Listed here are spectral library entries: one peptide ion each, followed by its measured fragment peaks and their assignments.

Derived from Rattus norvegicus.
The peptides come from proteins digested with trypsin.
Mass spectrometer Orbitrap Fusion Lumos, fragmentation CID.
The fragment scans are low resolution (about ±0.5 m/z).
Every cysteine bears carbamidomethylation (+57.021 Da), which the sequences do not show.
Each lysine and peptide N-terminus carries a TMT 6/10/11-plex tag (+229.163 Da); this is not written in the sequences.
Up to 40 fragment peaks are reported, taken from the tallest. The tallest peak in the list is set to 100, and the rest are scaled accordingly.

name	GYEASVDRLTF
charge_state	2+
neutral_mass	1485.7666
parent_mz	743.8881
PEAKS
[279.1, 11%];
[376.3, 33%];
[377.2, 11%];
[489.3, 22%];
[520.2, 56%];
[536.3, 57%] "y4";
[540.4, 8%];
[554.3, 36%] "b8^2+";
[579.3, 29%] "b3";
[588.3, 12%];
[595.8, 11%];
[607.3, 11%];
[617.5, 9%];
[639.4, 14%];
[647.4, 14%];
[650.2, 13%] "b4";
[652.5, 17%];
[661.4, 24%] "b10^2+";
[670.4, 55%];
[697.4, 16%];
[719.5, 8%];
[722.0, 27%];
[722.8, 9%];
[728.6, 10%];
[734.9, 42%] "parent-H2O^2+";
[836.4, 13%] "b6";
[837.4, 10%] "y7";
[853.5, 9%];
[854.4, 12%];
[870.9, 32%];
[908.5, 30%] "y8";
[927.3, 82%];
[928.0, 28%];
[951.4, 71%] "b7";
[967.5, 100%];
[1037.5, 11%] "y9";
[1090.5, 10%] "b8-NH3";
[1257.6, 11%];
[1328.7, 25%];
[1329.7, 22%]
Estimated confidence: firm, 99%

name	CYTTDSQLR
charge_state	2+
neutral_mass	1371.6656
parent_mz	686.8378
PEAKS
[230.2, 3%];
[271.2, 2%] "y2-NH3";
[362.2, 4%] "a1";
[390.2, 8%] "b1";
[479.1, 2%];
[485.2, 2%] "y4-H2O";
[486.2, 2%] "y4-NH3";
[503.3, 85%] "y4";
[504.2, 3%] "y4 M+1";
[525.3, 3%] "a2";
[553.2, 6%] "b2";
[618.3, 2%] "y5";
[633.4, 2%];
[641.4, 6%];
[654.3, 8%] "b3";
[655.9, 3%];
[664.8, 13%];
[665.8, 3%];
[669.2, 2%];
[670.8, 2%];
[678.0, 16%] "parent-H2O^2+";
[719.3, 3%] "y6";
[755.3, 4%] "b4";
[820.4, 8%] "y7";
[826.3, 2%];
[852.3, 2%] "b5-H2O";
[869.6, 2%];
[870.4, 100%] "b5";
[871.3, 3%] "b5 M+1";
[957.4, 3%] "b6";
[983.5, 15%] "y8";
[1067.5, 3%] "b7-H2O";
[1085.5, 12%] "b7";
[1143.5, 6%];
[1197.5, 2%];
[1198.6, 9%] "b8";
[1214.6, 16%];
[1215.6, 11%];
[1216.6, 5%];
[1218.6, 4%]
Estimated confidence: firm, 99%

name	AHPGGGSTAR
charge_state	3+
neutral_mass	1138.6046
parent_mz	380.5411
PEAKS
[175.1, 1%];
[268.3, 1%];
[296.7, 6%] "b4^2+";
[301.2, 1%];
[322.9, 2%];
[325.2, 2%] "b5^2+";
[326.6, 2%];
[342.6, 1%];
[343.3, 1%];
[348.3, 3%];
[350.8, 2%];
[351.7, 100%] "y8^2+";
[359.3, 10%];
[360.5, 1%];
[362.9, 27%];
[363.9, 2%];
[364.9, 1%];
[365.8, 1%];
[368.9, 1%];
[371.7, 6%];
[374.7, 5%] "parent-H2O^3+";
[398.1, 1%];
[398.9, 7%];
[410.2, 3%] "a2";
[416.7, 2%];
[427.3, 1%];
[437.3, 2%];
[438.2, 49%] "b2";
[439.2, 8%] "b2 M+1";
[474.4, 2%];
[491.3, 2%];
[492.3, 2%];
[548.3, 7%] "y6";
[549.3, 1%] "y6 M+1";
[605.3, 8%] "y7";
[606.3, 1%] "y7 M+1"
Estimated confidence: firm, 99%